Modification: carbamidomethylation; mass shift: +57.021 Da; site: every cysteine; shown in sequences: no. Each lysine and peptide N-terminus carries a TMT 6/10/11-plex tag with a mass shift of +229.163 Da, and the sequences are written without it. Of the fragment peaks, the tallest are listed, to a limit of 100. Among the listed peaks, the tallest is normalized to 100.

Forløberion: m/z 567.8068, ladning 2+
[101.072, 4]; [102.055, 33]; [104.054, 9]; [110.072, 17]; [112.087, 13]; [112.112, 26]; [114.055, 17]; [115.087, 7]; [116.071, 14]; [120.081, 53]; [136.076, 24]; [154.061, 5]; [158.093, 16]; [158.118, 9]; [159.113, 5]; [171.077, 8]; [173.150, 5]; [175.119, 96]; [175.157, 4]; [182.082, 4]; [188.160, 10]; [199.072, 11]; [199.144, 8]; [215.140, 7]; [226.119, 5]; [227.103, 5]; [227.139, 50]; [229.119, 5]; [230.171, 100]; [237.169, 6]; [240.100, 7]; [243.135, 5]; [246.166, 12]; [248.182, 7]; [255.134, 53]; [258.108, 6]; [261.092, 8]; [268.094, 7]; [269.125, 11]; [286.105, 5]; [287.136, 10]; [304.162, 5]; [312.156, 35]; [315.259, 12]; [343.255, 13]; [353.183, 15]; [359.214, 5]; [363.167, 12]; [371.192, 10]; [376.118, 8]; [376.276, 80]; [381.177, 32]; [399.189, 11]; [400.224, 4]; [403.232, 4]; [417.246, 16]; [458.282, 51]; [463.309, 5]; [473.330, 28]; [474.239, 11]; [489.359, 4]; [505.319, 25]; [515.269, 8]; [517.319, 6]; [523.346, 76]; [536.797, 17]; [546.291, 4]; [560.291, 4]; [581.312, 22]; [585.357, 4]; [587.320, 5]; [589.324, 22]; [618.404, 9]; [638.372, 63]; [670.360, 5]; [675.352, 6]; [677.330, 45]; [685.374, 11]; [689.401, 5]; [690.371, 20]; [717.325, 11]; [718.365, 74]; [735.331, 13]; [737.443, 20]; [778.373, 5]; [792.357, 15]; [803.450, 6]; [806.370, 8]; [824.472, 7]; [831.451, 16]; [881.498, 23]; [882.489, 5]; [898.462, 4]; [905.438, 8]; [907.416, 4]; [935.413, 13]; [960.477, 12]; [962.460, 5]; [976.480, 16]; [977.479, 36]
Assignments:
- y1, 175.119
- y2, 304.162
- y3, 417.246
- y4, 546.291
- y5, 677.330
- y6, 792.357
- b1, 343.255
- b2, 458.282
- b3, 589.324
- b4, 718.365
- b5, 831.451
- y1-NH3, 158.093
- y2-NH3, 287.136
- y3-NH3, 400.224
- a1, 315.259
- a4, 690.371
- a5, 803.450
- internal DME, 376.118
- imm E, 102.055
- imm M, 104.054
- imm R-NH3, 112.087
- intact tag, 230.171
Top candidate: LDMEIER
Match confidence: very high, 99%
Runners-up: none found
Modifications: only the fixed ones; Formula: C45[13C]4H84N11[15N]O16S; Monoisotopic mass: 1133.5953 Da; Mass error: +3.3 ppm; Share of listed intensity explained: 34%; Backbone bonds with an ion: 6 of 6; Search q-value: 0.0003; Organism: Homo sapiens; Measured neutral mass: 1133.599 Da

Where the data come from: In terms of species, the sample is from Homo sapiens. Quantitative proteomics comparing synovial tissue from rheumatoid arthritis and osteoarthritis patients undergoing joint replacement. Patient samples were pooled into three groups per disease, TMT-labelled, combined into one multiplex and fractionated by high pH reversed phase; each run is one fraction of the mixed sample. Synovial tissue lysed in SDT buffer (SDS, Tris, DTT), trypsin digestion, TMT labelling, high pH reversed-phase fractionation into fractions, LC-MS/MS on Q Exactive. Conditions of this sample: run type: fraction series; material: synovial tissue; mixed groups: rheumatoid arthritis pools and osteoarthritis pools; extract: high pH reversed-phase peptide fraction. The protease used was trypsin. The instrument in this experiment was Q Exactive; ions were fragmented by HCD.